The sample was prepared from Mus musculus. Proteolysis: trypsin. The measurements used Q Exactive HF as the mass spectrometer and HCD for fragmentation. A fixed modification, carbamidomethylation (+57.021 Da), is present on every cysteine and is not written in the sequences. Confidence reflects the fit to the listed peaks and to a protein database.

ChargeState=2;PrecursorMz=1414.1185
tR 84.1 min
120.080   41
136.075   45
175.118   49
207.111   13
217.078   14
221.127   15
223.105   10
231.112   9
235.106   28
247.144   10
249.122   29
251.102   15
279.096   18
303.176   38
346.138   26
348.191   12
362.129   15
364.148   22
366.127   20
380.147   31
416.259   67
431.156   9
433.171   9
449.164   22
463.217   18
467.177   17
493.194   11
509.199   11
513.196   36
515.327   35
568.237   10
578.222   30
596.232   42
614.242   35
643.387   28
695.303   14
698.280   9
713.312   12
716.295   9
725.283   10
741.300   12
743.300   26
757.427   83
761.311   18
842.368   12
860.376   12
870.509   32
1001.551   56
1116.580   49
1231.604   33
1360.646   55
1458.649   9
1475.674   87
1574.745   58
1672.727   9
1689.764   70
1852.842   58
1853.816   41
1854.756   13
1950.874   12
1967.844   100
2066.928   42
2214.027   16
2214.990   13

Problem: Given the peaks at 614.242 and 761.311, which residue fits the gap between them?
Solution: Gap: 147.069 | Match: phenylalanine (F) | Residue mass: 147.068

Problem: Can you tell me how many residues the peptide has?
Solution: Residue count: 23.

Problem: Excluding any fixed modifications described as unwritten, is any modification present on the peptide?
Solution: Modifications to report: none.

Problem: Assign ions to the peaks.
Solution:
| m/z | ion |
|---|---|
| 175.118 | y1 +R |
| 303.176 | y2 +Q |
| 416.259 | y3 +L |
| 515.327 | y4 +V |
| 643.387 | y5 +Q |
| 757.427 | y6 +N |
| 870.509 | y7 +I |
| 1001.551 | y8 +M |
| 1116.580 | y9 +D |
| 1231.604 | y10 +D |
| 1360.646 | y11 +E |
| 1475.674 | y12 +D |
| 1574.745 | y13 +V |
| 1689.764 | y14 +D |
| 1852.842 | y15 +Y |
| 1967.844 | y16 +D |
| 2066.928 | y17 +V |
| 235.106 | b2 +FS |
| 513.196 | b4 +YD |
| 614.242 | b5 +T |
| 761.311 | b6 +F |
| 860.376 | b7 +V |
| 1458.649 | y12-NH3 |
| 1672.727 | y14-NH3 |
| 596.232 | b5-H2O |
| 743.300 | b6-H2O |
| 842.368 | b7-H2O |
| 207.111 | a2 |
| 221.127 | int. TF-CO |
| 223.105 | int. SY-CO |
| 231.112 | int. TF-H2O |
| 247.144 | int. FV |
| 249.122 | int. TF |
| 251.102 | int. SY |
| 279.096 | int. YD |
| 346.138 | int. DTF-H2O |
| 348.191 | int. TFV |
| 364.148 | int. DTF |
| 366.127 | int. SYD |
| 463.217 | int. DTFV |
| 467.177 | int. SYDT |
| 493.194 | int. VDYD |
| 120.080 | imm F |
| 136.075 | imm Y |

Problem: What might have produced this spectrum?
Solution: FSYDTFVDYDVDEDDMINQVLQR 99%

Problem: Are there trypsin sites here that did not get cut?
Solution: No site was missed.

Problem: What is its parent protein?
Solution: E3 ubiquitin-protein ligase RNF114 (Rnf114, Q9ET26), residues 202 to 224.

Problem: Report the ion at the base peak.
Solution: m/z 1967.844 represents y16, namely the last 16 residues (DYDVDEDDMINQVLQR), charge 1+.